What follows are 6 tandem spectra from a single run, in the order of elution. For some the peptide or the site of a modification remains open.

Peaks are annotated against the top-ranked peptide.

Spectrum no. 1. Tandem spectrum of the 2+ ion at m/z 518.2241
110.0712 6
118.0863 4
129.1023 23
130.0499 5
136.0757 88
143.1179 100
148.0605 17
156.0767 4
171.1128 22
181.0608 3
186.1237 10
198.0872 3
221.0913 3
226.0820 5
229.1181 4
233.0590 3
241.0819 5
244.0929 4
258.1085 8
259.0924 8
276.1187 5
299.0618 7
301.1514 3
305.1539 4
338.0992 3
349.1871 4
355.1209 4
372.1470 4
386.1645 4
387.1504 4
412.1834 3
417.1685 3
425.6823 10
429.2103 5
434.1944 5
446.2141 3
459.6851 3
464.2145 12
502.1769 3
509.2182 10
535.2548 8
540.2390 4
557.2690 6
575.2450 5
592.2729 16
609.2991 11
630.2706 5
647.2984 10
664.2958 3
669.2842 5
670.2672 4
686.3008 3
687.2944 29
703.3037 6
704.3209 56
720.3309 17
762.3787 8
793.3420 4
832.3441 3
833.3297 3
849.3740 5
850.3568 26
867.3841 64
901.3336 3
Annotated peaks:
y1 +V	118.0863
y5	535.2548
y6 +E	664.2958
y7 +E	793.3420
b3 +QNE	372.1470
b6 +EGK	686.3008
b8++ +CE	459.6851
y2-H2O	229.1181
b2-NH3	226.0820
b3-NH3	355.1209
b6-NH3	669.2842
b7-H2O++	386.1645
b8-NH3	901.3336
parent-H2O++	509.2182
Ranking:
#1 QNEEGKCEV: 0.90
Elemental formula: C40H66N12O18S
Protein: Activator of 90 kDa heat shock protein ATPase homolog 1 (AHSA1, O95433)
Protein positions: 50-58
Order taken from the database: Q1-N2, G5-K6, C7-E8

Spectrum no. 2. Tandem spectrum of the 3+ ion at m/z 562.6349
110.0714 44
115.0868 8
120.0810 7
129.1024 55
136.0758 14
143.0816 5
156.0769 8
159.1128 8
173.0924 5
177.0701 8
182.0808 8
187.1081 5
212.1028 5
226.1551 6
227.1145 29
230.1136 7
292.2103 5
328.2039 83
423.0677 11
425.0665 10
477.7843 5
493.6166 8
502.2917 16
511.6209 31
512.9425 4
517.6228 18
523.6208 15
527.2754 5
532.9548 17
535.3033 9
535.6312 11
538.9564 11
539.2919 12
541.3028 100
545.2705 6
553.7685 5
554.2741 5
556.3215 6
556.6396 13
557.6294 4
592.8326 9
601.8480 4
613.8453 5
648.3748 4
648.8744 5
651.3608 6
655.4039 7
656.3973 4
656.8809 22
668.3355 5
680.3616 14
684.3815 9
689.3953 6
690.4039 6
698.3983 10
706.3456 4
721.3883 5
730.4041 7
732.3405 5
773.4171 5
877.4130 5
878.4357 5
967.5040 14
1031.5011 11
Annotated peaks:
y2 +HA	227.1145
y6	732.3405
y8 +WL	1031.5011
b5	655.4039
b5++	328.2039
b7++ +WL	477.7843
b9++ +TE	592.8326
b10++ +K	656.8809
b11++ +M[+15.9949]	730.4041
y6-CH4SO	668.3355
y8-CH4SO	967.5040
b10-NH3++	648.3748
b11-H2O++	721.3883
parent-CH4SO+++	541.3028
parent-H2O+++	556.6396
immonium H	110.0714
b10-NH3++ M+1	648.8744
Ranking:
#1 RRKVDWLTEKM[+15.9949]HA: 0.90
Elemental formula: C73H120N24O20S
Order taken from the database: R1-D5, W6-L7, T8-E9, H12-A13

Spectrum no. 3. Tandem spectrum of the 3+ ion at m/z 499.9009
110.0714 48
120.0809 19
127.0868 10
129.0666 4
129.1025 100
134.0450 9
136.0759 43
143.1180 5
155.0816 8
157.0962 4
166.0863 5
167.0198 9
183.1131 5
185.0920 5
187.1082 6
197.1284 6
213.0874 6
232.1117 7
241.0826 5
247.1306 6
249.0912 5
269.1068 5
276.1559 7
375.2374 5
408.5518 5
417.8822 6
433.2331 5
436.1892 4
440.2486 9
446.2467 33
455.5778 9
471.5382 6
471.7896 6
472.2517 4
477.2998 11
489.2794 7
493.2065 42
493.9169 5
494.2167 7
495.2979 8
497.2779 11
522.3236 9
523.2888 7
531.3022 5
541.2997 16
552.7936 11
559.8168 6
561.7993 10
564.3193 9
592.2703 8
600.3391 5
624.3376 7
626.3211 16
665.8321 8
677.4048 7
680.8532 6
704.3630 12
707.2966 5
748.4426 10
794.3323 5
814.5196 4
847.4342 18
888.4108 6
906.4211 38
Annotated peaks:
y2 +KE	276.1559
y4 +GC	436.1892
y5 +G	493.2065
y6 +V	592.2703
y7 +D	707.2966
y8 +S	794.3323
b4	440.2486
b5 +T	541.2997
b6 +Y	704.3630
b8 +SD	906.4211
b5-H2O	523.2888
b8-H2O	888.4108
parent-NH3+++	494.2167
immonium Y	136.0759
Ranking:
#1 KPDVTYSDVGGCKE: 0.99
Elemental formula: C63H100N16O24S
Protein: 26S proteasome regulatory subunit 7 (PSMC2, P35998)
Protein positions: 169-182
Order taken from the database: K1-V4, G11-C12, K13-E14

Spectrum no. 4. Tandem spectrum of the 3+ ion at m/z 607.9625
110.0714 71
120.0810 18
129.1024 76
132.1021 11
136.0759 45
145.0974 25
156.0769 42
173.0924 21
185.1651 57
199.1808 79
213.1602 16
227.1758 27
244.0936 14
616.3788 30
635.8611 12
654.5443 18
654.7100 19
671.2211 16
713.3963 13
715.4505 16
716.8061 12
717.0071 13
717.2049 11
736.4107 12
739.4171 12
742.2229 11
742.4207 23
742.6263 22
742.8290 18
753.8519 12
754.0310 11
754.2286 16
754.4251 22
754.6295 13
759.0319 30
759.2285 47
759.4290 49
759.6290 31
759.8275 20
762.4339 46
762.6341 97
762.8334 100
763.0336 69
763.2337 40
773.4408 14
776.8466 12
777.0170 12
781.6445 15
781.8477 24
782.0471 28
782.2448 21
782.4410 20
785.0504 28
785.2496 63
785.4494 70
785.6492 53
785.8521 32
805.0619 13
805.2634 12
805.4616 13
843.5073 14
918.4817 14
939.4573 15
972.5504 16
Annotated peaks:
y1 +H	156.0769
y8	918.4817
b2 +AT	173.0924
a2	145.0974
immonium H	110.0714
Ranking:
#1 ATGSGENSTVAEHLIAQH: 0.60
#2 anything else: 0.40

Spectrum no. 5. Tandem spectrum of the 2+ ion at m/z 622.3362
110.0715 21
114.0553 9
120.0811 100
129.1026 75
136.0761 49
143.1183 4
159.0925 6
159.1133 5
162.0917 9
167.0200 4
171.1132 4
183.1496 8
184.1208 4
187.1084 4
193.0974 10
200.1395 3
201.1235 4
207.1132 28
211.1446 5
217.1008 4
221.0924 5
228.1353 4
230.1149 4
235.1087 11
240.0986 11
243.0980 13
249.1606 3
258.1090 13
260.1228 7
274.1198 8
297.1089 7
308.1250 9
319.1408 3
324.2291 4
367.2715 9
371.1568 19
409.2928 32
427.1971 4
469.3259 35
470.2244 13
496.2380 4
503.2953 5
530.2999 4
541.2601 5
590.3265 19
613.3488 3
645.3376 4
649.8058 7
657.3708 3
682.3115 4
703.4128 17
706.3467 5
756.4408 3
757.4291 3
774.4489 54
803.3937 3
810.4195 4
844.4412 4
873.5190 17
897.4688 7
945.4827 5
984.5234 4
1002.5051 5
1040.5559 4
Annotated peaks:
y4	503.2953
y5 +S	590.3265
y6 +L	703.4128
y7 +A	774.4489
y8 +V	873.5190
b1 +[+42.0106]-A	114.0553
b2 +E	243.0980
b3 +Q	371.1568
b4 +V	470.2244
b5 +A	541.2601
y2-H2O	228.1353
y7-H2O	756.4408
y7-NH3	757.4291
Ranking:
#1 [+42.0106]-AEQVALSRTQV: 0.99
Elemental formula: C52H90N16O19
Protein: Glucose-6-phosphate 1-dehydrogenase (G6PD, P11413)
Protein positions: 2-12
Order taken from the database: R8-V11

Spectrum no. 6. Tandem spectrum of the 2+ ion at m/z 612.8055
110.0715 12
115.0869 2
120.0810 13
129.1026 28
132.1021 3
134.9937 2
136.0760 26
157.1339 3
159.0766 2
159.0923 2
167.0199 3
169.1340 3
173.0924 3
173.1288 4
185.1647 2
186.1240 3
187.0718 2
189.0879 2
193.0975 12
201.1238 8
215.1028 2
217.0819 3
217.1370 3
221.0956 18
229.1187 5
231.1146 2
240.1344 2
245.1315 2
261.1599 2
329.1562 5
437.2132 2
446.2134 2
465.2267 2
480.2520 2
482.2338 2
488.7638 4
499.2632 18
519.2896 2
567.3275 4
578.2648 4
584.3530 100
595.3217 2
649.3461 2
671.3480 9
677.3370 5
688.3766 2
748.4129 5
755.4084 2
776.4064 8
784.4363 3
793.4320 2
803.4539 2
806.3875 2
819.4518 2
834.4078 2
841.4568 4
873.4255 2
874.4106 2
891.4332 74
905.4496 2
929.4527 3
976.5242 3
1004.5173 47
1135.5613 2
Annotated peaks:
y7	803.4539
b2 +GY	221.0956
b5 +SNR	578.2648
b6 +V	677.3370
b7 +V	776.4064
b8 +D	891.4332
b8++	446.2134
b9 +L	1004.5173
b10 +M	1135.5613
b8-H2O	873.4255
b8-NH3	874.4106
b8-H2O++	437.2132
a2	193.0975
a6	649.3461
a7	748.4129
a9	976.5242
internal-DL-CO	201.1238
internal-VD	215.1028
internal-LM-CO	217.1370
internal-DL	229.1187
internal-LM	245.1315
immonium Y	136.0760
Ranking:
#1 GYSNRVVDLMA: 0.99
Elemental formula: C52H85N15O17S
Protein: Glyceraldehyde-3-phosphate dehydrogenase (GAPDH, P04406)
Protein positions: 319-329
Order taken from the database: G1-Y2, S3-N4

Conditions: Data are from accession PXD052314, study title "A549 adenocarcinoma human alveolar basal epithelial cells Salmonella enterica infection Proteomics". The study covers Escherichia coli and Homo sapiens. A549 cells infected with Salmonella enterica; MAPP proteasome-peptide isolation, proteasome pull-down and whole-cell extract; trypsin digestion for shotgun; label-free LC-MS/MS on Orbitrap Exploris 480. Sample conditions: strain: A549; material: cells. Take into account that no protease digestion was applied to these peptides. Fragmentation by HCD; spectra measured on Orbitrap Exploris 480.